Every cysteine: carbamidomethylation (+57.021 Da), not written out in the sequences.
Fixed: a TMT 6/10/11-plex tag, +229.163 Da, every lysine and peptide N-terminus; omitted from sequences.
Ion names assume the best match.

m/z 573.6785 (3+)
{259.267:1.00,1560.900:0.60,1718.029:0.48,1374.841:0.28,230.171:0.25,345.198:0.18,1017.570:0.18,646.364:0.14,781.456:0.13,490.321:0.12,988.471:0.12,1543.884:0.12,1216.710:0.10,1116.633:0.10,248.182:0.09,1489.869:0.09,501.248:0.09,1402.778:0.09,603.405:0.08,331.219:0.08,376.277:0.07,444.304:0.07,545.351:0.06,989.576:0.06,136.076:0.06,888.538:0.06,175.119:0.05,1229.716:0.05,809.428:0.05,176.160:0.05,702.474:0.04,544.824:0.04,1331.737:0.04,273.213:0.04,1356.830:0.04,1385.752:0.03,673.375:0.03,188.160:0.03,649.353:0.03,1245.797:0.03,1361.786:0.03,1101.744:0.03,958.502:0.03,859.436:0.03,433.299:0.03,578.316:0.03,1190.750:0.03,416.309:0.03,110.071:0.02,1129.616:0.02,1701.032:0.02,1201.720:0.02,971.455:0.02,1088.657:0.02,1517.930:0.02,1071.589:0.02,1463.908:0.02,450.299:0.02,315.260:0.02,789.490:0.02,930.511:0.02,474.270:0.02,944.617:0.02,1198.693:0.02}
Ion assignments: y1 +K at 376.277; y2 +G at 433.299; y3 +G at 490.321; y4 +I at 603.405; y5 +V at 702.474; y7 +GE at 888.538; y8 +K at 1245.797; y9 +E at 1374.841; b1 +N[Deamidated] at 345.198; b5 at 1017.570; b6 +V at 1116.633; b7 +I at 1229.716; y9-H2O at 1356.830; a5 at 989.576; a7 at 1201.720; internal EKGE at 673.375; cleaved tag at 230.171
Putative peptide: N[Deamidated]EKGEVIGGK - secure
Molecular formula: C67[13C]12H134N15[15N]3O23; Mass error: -2.7 ppm; Intensity explained: 28%; Protein: Methionine--tRNA ligase (metG, P37465); Residues: 148-157; Protein's organism: Bacillus subtilis; Neutral mass: 1718.014 Da; Residues the ladder does not order: G4-E5

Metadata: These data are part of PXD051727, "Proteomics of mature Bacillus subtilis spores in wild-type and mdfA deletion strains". Origin (species): Bacillus subtilis PY79. Experimental condition: strain: PY79; material: mature spores; extract: high pH reversed-phase peptide fraction; fraction: 3. Proteins were cut into peptides with trypsin. MS used: Orbitrap Fusion.